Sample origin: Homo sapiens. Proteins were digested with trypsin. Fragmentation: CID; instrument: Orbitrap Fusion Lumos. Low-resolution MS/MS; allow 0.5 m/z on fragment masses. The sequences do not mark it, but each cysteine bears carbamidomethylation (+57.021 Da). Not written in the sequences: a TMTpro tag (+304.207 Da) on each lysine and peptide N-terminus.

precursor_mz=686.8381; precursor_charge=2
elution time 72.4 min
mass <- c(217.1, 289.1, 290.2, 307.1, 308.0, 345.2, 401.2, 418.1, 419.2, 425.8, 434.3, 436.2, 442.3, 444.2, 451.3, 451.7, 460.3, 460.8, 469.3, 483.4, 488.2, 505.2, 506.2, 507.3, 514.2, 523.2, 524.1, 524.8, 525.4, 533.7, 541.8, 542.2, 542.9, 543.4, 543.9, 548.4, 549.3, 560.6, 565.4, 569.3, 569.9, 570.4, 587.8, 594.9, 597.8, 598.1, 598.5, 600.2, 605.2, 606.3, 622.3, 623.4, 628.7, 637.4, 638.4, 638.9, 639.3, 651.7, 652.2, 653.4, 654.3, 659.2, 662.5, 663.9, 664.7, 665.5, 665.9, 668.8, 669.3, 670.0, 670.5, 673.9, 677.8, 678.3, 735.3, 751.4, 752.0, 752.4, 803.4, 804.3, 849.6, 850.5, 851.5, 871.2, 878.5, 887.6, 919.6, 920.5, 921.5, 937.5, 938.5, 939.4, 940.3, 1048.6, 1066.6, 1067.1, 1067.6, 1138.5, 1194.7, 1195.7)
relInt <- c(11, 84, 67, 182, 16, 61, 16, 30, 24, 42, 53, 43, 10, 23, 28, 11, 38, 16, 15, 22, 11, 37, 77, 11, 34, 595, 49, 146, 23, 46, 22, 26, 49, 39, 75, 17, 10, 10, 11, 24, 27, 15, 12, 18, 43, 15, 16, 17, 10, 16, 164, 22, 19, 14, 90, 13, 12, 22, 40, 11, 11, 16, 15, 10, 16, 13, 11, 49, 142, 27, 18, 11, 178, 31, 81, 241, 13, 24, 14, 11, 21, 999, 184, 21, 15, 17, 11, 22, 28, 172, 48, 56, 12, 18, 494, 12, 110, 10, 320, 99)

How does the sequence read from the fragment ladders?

Given a precursor m/z of 686.8381 and a charge of 2+, the neutral mass equals 1371.662 Da.

Stepping through the y ions from the C-terminus, beginning from water plus a proton (19.018):
y2 307.1: +288.1 = a gap that could be C(+57.02) + Q
y3 436.2: +129.1 = E
y4 523.2: +87.0 = S
y5 622.3: +99.1 = V
y6 735.3: +113.0 = L/I
y8 939.4: +204.1 = a gap that could be F + G, or G + M(+15.99)
Delta (MH+ - last y): 433.3 = E with the terminal +304.21

b ladder (N-terminus first), start = proton (1.007):
b1 434.3: +433.3 = E with the terminal +304.21
b3 638.4: +204.1 = a gap that could be F + G, or G + M(+15.99)
b4 751.4: +113.0 = L/I
b5 850.5: +99.1 = V
b6 937.5: +87.0 = S
b7 1066.6: +129.1 = E
b8 1194.7: +128.1 = Q
Beyond the last b ion, up to the whole peptide (MH+, less water): 160.0 = C(+57.02)

What the steps support is E[gap 204.1]LVSEQC; they leave the rest open. L = Leu or Ile.

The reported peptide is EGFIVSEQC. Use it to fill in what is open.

GF weighs 204.090, for the gap of 204.1.
Its calculated mass is 1371.667 Da, and the precursor gives 1371.662.

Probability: 0.99
Matched peaks: 307.1 [y2+], 436.2 [y3+], 523.2 [y4+], 622.3 [y5+], 735.3 [y6+], 939.4 [y8+], 434.3 [b1+], 638.4 [b3+], 751.4 [b4+], 850.5 [b5+], 937.5 [b6+], 1066.6 [b7+], 1194.7 [b8+], 289.1 [y2-H2O+], 418.1 [y3-H2O+], 505.2 [y4-H2O+], 506.2 [y4-NH3+], 921.5 [y8-H2O+], 677.8 [prec-H2O++], 507.3 [y4-NH3+ isotope], 524.1 [y4+ isotope], 623.4 [y5+ isotope], 851.5 [b5+ isotope], 938.5 [b6+ isotope], 940.3 [y8+ isotope], 1195.7 [b8+ isotope]